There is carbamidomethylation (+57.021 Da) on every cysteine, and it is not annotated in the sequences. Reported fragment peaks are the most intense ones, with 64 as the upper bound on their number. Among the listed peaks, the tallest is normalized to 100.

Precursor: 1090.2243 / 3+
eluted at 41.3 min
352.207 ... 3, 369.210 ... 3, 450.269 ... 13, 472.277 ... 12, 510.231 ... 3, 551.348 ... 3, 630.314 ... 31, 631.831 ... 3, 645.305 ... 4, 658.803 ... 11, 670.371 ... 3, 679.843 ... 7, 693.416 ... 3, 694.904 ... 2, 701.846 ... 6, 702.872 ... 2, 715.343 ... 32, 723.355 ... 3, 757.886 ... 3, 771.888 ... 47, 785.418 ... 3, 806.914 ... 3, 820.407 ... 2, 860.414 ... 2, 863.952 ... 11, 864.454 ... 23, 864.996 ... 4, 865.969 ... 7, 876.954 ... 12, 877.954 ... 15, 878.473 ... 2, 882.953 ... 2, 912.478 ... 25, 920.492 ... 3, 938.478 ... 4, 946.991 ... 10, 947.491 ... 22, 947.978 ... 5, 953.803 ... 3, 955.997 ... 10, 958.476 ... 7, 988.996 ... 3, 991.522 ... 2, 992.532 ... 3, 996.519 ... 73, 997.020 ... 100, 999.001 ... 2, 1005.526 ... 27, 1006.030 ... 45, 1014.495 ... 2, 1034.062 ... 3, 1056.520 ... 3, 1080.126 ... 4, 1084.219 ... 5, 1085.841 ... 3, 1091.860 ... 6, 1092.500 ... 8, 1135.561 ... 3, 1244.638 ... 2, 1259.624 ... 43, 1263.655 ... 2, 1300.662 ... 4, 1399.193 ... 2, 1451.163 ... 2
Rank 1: RPYQQWVDENLLPLASVPYTNNPTPVEK
Probability correct: 0.90
PTMs: none; Bond coverage: 13 of 27; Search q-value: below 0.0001
What each peak is: 997.02: b17-NH3^2 | 996.52: b17-H2O^2 | 771.89: b12^2 | 1006.03: b17^2 isotope | 1259.62: y11 | 715.34: b11^2 | 630.31: y11^2 | 1005.53: b17^2 | 912.48: b15^2 | 947.49: b16-NH3^2 | 472.28: y4 | 876.95: b14^2 | 658.80: b10^2 | 863.95: y16^2 | 956.00: b16^2 | 946.99: b16-H2O^2 | 958.48: b7 | 679.84: y12^2 | 1084.22: prec-H2O^3 | 369.21: internal PLAS | 670.37: y6 | 920.49: y17^2 | 1034.06: y19^2 | 723.36: y13^2 | 1135.56: b19^2 | 806.91: y15-NH3^2 | 820.41: b13^2 | 1399.19: b24^2

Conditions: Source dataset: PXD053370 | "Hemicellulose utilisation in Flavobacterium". The sample derives from Flavobacterium sp. F52. The sample: strain: DSM2064 (UW101); material: whole cells; medium: minimal A medium with xyloglucan. For digestion, trypsin was used. The mass spectrometer was Orbitrap Fusion.